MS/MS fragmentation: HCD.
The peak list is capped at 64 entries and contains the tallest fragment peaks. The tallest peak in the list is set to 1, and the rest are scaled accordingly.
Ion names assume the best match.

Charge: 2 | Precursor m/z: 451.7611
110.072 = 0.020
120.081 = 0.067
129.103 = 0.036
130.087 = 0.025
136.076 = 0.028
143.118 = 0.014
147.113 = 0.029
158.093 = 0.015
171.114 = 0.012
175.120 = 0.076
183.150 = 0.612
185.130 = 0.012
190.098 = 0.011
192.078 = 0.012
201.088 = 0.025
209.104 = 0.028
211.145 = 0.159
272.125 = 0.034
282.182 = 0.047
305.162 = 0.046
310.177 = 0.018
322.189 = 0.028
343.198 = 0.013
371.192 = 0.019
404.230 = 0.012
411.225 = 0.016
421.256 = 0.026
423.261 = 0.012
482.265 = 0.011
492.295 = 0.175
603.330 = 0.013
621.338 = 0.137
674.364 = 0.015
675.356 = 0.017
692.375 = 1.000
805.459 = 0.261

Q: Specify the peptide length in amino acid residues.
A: Residue count: 8.

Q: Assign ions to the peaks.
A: y1+ +R at 175.120, y2+ +F at 322.189, y3+ +V at 421.256, y4+ +A at 492.295, y5+ +E at 621.338, y6+ +A at 692.375, y7+ +I at 805.459, b2+ +PI at 211.145, b3+ +A at 282.182, b4+ +E at 411.225, b5+ +A at 482.265, y1-NH3+ at 158.093, y2-NH3+ at 305.162, y3-NH3+ at 404.230, y5-H2O+ at 603.330, y6-H2O+ at 674.364, a2+ at 183.150, internal AV-CO at 143.118, internal AV at 171.114, internal IA at 185.130, internal AE at 201.088, internal AEA at 272.125, internal AEAV at 371.192, Imm-F at 120.081

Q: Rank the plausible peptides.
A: PIAEAVFR (confidence 0.99)